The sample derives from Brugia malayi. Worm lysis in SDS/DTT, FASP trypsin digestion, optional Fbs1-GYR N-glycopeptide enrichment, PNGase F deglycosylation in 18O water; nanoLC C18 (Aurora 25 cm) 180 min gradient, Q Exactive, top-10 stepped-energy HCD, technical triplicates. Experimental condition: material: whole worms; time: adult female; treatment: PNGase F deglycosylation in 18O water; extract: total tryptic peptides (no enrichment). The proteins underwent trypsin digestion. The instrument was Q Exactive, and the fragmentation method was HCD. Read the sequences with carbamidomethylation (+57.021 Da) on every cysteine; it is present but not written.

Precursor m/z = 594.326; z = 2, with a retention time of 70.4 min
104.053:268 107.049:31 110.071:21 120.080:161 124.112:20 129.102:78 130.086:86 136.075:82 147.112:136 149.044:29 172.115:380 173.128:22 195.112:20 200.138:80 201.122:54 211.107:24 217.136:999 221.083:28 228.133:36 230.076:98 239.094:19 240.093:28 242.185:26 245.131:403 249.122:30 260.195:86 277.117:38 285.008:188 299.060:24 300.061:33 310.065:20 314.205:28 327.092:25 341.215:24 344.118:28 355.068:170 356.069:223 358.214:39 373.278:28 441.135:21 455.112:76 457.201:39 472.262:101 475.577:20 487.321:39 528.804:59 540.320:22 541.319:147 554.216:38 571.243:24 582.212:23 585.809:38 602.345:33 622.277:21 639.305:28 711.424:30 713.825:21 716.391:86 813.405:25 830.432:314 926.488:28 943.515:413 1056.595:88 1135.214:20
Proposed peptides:
- MLLNNDNLLK (prob. 0.99)
Calculated monoisotopic mass: 1186.6380 Da
Explained intensity: 61%
Bond coverage: 9 of 9
Matched peaks: 147.11: y1 | 260.20: y2 | 373.28: y3 | 487.32: y4 | 602.35: y5 | 716.39: y6 | 830.43: y7 | 943.52: y8 | 1056.60: y9 | 528.80: y9++ | 245.13: b2 | 358.21: b3 | 129.10: y1-H2O | 130.09: y1-NH3 | 242.19: y2-H2O | 813.41: y7-NH3 | 926.49: y8-NH3 | 217.14: a2 | 585.81: precursor-NH3++ | 200.14: LN-CO internal | 228.13: LN internal | 230.08: ND internal | 341.22: LLN internal | 344.12: NND internal | 457.20: LNND internal | 104.05: imm(M)